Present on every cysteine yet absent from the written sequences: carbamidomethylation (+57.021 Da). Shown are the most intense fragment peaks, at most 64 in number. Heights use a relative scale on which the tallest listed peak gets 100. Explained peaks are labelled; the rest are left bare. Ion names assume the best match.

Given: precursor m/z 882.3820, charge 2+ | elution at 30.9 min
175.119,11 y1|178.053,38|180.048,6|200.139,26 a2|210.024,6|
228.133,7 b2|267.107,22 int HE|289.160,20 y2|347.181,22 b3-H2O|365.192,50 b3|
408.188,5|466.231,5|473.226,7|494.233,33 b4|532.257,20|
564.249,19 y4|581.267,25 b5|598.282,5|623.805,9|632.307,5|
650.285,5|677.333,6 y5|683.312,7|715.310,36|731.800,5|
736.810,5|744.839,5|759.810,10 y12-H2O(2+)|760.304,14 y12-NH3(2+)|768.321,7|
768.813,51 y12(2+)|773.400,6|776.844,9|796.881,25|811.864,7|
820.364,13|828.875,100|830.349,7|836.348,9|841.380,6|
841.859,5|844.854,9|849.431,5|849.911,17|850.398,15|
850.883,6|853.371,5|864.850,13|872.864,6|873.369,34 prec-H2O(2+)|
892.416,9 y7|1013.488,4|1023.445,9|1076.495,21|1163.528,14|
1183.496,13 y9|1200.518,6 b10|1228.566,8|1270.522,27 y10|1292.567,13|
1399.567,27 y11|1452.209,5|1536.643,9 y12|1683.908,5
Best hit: NIHESCMSQIGW[+31.9898]NR (confidence 85%)
Modifications: dioxidation on W12; Formula: C71H110N24O25S2; Theoretical neutral mass: 1762.7515 Da; Mass error: -1.2 ppm; Explained intensity: 46%; Cleavages seen: 9 of 13; Species: Homo sapiens; Residues whose order the peaks leave open: N1-I2, C6-M7, S8-Q9, G11-W12

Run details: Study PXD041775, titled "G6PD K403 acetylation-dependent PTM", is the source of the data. Sample organism: Homo sapiens. The sample: strain: HEK293T; material: immunoprecipitated Flag-tagged G6PD (gel band); extract: anti-Flag immunoprecipitation, in-gel tryptic digest. Digestion enzyme: trypsin. These are HCD spectra acquired on Q Exactive.